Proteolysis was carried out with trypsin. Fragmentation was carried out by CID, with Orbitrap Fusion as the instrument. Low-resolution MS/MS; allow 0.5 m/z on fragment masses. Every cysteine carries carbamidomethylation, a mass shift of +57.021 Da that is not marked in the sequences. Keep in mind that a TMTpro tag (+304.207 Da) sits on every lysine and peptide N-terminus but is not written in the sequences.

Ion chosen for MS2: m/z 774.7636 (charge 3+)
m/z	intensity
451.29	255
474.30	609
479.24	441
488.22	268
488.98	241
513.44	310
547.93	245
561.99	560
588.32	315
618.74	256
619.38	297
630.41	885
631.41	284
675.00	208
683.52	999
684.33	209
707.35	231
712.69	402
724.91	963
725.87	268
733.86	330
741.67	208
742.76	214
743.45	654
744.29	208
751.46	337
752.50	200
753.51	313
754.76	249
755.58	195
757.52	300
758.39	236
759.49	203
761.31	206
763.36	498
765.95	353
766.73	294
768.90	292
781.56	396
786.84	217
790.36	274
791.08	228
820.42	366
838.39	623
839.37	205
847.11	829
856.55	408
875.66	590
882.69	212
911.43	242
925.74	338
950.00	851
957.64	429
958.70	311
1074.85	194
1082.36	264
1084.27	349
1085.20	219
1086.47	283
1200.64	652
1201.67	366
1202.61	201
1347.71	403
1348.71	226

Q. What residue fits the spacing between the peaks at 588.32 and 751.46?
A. Subtraction gives 163.14, which matches the residue mass of tyrosine (Y) (163.06).

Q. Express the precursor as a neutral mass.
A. Result 2321.269 Da; calc: (m/z − 1.00728) × 3.

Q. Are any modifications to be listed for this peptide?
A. No, none.

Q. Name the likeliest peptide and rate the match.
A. SPVYSHFNETLLGVSVIR - 99%

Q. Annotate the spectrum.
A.
mz,ion
683.52,b9 2+
630.41,y6
847.11,b12 2+
743.45,y7
1200.64,y11
838.39,b5
474.30,y4
875.66,b13 2+
561.99,b7 2+
479.24,y9 2+
957.64,y9
856.55,y8
1347.71,y12
820.42,b5-H2O
1201.67,y11 M+1
751.46,b4
733.86,b10 2+
588.32,b3
958.70,y9 M+1
768.90,precursor-H2O 3+
631.41,y6 M+1
790.36,b11 2+
488.22,b6 2+
618.74,b8 2+
1348.71,y12 M+1
786.84,y14 2+
742.76,y13 2+
744.29,y7 M+1
839.37,b5 M+1
752.50,b4 M+1
1074.85,b17 2+

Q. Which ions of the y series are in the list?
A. y4, y6, y7, y8, y9, y11, y12, y13 and y14.

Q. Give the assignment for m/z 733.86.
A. m/z: 733.86 | Ion: b10 2+ | Description: the first 10 residues (SPVYSHFNET), charge 2+

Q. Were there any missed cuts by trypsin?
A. Count: 0.